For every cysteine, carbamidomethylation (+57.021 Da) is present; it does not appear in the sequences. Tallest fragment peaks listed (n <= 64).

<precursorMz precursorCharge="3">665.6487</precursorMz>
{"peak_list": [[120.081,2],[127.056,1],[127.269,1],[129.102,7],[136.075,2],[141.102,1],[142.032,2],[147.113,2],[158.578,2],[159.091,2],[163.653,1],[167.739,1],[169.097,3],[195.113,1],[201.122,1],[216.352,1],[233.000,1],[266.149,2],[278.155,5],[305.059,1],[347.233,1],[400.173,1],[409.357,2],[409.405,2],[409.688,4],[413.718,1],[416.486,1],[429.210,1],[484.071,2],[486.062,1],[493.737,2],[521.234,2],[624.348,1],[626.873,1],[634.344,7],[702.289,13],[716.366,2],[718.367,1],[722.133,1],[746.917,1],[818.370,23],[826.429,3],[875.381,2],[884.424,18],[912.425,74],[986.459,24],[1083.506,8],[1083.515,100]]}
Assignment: (ac)-MDQREPLPPAPAENEMK
Certainty: 0.99
Molecular formula: C84H135N23O29S2; Calculated monoisotopic mass: 1993.9237 Da; Precursor error: +0.3 ppm; Species: Homo sapiens; Observed mass: 1993.924 Da
Annotation:
1083.515	y10
912.425	b7
986.459	y9
818.370	y7
884.424	a7
702.289	b5
129.102	y1-H2O
278.155	y2
409.688	y7++
169.097	internal PA
266.149	internal PPA
147.113	y1
493.737	y9++
521.234	y4
400.173	b6++
195.113	internal PP
141.102	internal PA-CO

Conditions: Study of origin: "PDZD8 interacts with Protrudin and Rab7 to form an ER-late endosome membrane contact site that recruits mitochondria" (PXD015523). Species of origin: Homo sapiens. Proteolysis: trypsin. The instrument was Q Exactive Plus. Where isotope peaks gave a fragment's charge, it was converted to its singly charged m/z.